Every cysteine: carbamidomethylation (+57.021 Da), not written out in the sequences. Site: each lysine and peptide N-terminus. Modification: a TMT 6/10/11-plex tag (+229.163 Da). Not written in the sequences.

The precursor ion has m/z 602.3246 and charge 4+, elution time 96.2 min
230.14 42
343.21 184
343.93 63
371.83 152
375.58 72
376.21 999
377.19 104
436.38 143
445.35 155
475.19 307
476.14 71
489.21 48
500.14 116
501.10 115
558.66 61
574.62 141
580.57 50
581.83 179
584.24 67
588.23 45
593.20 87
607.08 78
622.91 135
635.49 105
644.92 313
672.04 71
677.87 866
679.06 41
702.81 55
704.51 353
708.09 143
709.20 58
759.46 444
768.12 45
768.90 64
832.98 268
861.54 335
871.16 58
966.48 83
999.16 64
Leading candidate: YEDAYQYQNIFGPLVK - 99%
Calculated mass: 2405.2673 Da; Matched intensity: 66%; Protein's organism: Mus musculus; Residues whose order the peaks leave open: Y1-A4
Matched peaks: 343.21 y4^2; 371.83 y5^2; 376.21 y1; 377.19 y1 13C; 436.38 b5^2 or y6-H2O^2; 445.35 y6^2; 475.19 y2; 476.14 y2 13C; 500.14 b6^2; 558.66 y8^2; 581.83 b7^2; 588.23 y3; 622.91 y9^2; 702.81 b9^2; 704.51 y10^2; 708.09 b4; 709.20 b4 13C; 759.46 b10^2; 832.98 b11^2; 861.54 b12^2; 871.16 b5; 966.48 b14^2

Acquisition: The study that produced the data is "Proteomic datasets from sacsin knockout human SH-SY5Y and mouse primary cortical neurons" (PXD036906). The sample under study is from Mus musculus. Digestion was done with trypsin. Peptide fragmentation: CID. Low-resolution MS/MS; allow 0.5 m/z on fragment masses.